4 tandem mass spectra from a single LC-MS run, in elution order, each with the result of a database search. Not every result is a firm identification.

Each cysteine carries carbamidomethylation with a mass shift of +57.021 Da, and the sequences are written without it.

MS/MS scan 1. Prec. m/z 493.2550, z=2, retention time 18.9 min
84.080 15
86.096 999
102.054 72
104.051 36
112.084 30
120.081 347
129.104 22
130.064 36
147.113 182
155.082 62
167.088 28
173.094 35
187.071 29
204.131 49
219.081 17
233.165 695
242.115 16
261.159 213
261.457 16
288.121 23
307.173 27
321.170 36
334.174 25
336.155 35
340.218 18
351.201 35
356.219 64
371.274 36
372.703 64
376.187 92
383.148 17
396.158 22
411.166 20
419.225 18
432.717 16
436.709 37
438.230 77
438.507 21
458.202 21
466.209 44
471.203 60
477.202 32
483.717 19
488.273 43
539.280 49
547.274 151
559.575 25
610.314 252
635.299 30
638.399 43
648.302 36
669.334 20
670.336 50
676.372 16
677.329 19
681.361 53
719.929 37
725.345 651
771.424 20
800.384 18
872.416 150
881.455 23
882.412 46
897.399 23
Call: LFDATSFGK
Reliability: secure
Formula: C46H68N10O14; Mass error: +3.9 ppm; Explained intensity: 72%
Annotated peaks: 147.11 [y1], 204.13 [y2], 351.20 [y3], 438.23 [y4], 539.28 [y5], 610.31 [y6], 725.35 [y7], 872.42 [y8], 436.71 [y8^2], 261.16 [b2], 376.19 [b3], 635.30 [b6], 334.17 [y3-17], 233.17 [a2], 187.07 [int(DA)], 336.16 [int(TSF)], 84.08 [K-17 immonium], 86.10 [L/I immonium], 120.08 [F immonium]

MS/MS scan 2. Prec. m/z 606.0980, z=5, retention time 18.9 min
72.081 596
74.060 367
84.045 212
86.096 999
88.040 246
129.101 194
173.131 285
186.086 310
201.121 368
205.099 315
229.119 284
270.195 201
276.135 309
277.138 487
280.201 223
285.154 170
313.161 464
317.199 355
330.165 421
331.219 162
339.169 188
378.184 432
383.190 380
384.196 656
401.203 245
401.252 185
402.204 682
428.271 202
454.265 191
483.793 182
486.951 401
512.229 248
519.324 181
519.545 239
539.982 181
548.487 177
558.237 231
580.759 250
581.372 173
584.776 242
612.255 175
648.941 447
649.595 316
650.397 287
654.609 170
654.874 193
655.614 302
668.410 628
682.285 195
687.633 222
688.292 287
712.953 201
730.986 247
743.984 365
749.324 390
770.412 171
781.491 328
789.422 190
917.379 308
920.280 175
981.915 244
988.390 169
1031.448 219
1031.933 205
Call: IRPITSIGQVQNYMEHHCNNSTDRR
Reliability: probable
Formula: C124H200N44O41S2; Mass error: +5.8 ppm; Explained intensity: 31%
Annotated peaks: 331.22 [y2], 519.55 [y12^3], 917.38 [y14^2], 654.61 [y15^3], 687.63 [y16^3], 749.32 [y18^3], 270.20 [b2], 581.37 [b5], 668.41 [b6], 781.49 [b7], 483.79 [b9^2], 650.40 [b6-18], 285.15 [int(GQV)], 72.08 [V immonium], 74.06 [T immonium], 84.05 [E-18 immonium], 86.10 [L/I immonium], 88.04 [D immonium]

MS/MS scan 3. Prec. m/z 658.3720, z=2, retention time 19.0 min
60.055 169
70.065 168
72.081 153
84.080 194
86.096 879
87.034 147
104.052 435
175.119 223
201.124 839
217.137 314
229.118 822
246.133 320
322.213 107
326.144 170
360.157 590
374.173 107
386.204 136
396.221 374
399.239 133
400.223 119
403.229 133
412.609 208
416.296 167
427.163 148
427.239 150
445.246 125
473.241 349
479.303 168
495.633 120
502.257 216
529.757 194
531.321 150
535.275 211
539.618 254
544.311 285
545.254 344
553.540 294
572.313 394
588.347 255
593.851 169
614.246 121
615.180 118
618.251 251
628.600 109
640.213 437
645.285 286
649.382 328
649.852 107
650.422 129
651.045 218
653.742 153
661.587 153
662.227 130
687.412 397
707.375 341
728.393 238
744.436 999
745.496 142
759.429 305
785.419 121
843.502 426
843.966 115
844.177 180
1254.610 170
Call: EVMIVGVGDKIR
Reliability: secure
Formula: C57H102N16O17S; Mass error: -2.7 ppm; Explained intensity: 50%
Annotated peaks: 175.12 [y1], 416.30 [y3], 531.32 [y4], 588.35 [y5], 687.41 [y6], 744.44 [y7], 843.50 [y8], 544.31 [y10^2], 593.85 [y11^2], 229.12 [b2], 360.16 [b3], 473.24 [b4], 572.31 [b5], 728.39 [b7], 785.42 [b8], 201.12 [a2], 445.25 [a4], 649.85 [p-17^2], 72.08 [V immonium], 84.08 [K-17 immonium], 86.10 [L/I immonium], 104.05 [M immonium]

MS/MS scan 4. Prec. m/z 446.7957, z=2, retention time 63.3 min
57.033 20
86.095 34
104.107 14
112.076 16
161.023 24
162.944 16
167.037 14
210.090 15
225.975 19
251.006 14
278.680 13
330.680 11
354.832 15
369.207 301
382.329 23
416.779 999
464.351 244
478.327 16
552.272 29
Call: not identified

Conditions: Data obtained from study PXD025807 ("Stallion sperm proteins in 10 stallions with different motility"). The sample material stems from Equus caballus. Sample details: material: spermatozoa; method: reversed-phase UHPLC, positive ESI, Q-TOF, auto MS/MS, label-free. Protein cleavage by trypsin. Precursors were fragmented using CID.